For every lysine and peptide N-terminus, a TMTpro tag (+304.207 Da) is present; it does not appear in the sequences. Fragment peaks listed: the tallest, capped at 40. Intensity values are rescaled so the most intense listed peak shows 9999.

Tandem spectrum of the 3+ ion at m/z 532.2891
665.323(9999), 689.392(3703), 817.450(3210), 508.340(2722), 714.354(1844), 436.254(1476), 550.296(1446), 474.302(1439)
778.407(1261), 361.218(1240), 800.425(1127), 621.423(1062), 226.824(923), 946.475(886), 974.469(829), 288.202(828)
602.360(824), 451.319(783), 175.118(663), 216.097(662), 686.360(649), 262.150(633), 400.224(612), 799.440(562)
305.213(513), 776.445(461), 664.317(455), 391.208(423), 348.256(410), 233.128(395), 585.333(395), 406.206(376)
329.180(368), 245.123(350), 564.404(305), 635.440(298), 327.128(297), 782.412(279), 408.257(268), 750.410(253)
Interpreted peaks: 175.118 y1, 216.097 int QS, 245.123 y2-NH3, 262.150 y2, 305.213 cleaved tag, 329.180 int IQS, 361.218 y3, 400.224 y7-H2O++, 408.257 a1, 436.254 b1, 474.302 y4, 550.296 b2, 585.333 y5-NH3, 602.360 y5, 665.323 b3, 689.392 y6, 750.410 a4, 778.407 b4, 799.440 y7-H2O, 800.425 y7-NH3, 817.450 y7
Hits:
* MNDIQSQIVSR | near certain
Modified residues: only the fixed ones
Monoisotopic mass: 1593.8469 Da
Precursor error: -0.9 ppm
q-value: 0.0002
Precursor neutral mass: 1593.845 Da

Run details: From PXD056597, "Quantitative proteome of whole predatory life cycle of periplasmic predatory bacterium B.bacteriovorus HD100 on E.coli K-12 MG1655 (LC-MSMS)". Biological source: Bdellovibrio bacteriovorus HD100. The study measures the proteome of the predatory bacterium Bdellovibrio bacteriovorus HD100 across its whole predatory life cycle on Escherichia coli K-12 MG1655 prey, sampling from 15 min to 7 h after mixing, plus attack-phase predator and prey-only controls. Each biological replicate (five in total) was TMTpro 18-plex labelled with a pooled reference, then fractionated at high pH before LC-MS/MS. Sample conditions: strain: HD100 and K-12 MG1655; material: cell pellet; genotype: wild type; medium: Ca/HEPES buffer. The protease here was trypsin. MS used: Orbitrap Fusion Lumos.